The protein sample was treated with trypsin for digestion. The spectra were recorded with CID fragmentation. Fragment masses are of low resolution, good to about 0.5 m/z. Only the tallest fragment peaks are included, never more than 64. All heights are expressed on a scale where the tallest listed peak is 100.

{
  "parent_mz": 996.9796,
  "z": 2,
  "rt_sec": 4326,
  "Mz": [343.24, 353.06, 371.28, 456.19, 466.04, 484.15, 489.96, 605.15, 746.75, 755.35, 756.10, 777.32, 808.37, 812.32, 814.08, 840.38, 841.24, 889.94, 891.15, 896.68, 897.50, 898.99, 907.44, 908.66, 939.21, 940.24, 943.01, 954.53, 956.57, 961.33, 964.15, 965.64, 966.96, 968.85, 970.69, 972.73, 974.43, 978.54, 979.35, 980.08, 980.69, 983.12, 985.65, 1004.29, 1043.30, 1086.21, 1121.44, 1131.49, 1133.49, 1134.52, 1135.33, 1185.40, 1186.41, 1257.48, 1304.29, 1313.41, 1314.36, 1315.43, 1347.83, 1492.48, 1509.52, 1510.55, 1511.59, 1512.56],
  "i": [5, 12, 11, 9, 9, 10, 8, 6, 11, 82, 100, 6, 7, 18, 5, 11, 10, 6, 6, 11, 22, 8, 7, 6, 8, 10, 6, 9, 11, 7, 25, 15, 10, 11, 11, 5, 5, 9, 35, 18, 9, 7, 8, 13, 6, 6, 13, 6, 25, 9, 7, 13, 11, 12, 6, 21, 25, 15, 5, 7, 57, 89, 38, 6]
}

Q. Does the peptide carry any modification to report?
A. Yes. Present: oxidation on M11 and methylthio (MMTS) blocking on C13.

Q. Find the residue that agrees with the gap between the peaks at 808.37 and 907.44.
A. Spacing 99.07 -> valine (V), residue mass 99.07.

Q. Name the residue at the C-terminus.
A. Lysine, symbol K.

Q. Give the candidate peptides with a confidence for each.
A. ISLGLPVGAVM(+15.99)NC(+45.99)ADNTGAK
Reliability: 99%

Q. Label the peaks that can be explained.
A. y5 at 489.96; y6 at 605.15; y9 at 939.21; y10 at 1086.21; y11 at 1185.40; y13 at 1313.41; y15 at 1509.52; y15^2+ at 755.35; y17^2+ at 840.38; y19^2+ at 940.24; b4 at 371.28; b5 at 484.15; b9 at 808.37; b10 at 907.44; y15-NH3 at 1492.48; b4-H2O at 353.06; b5-H2O at 466.04; a4 at 343.24; a5 at 456.19; y11 isotope at 1186.41

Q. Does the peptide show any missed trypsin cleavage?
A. None.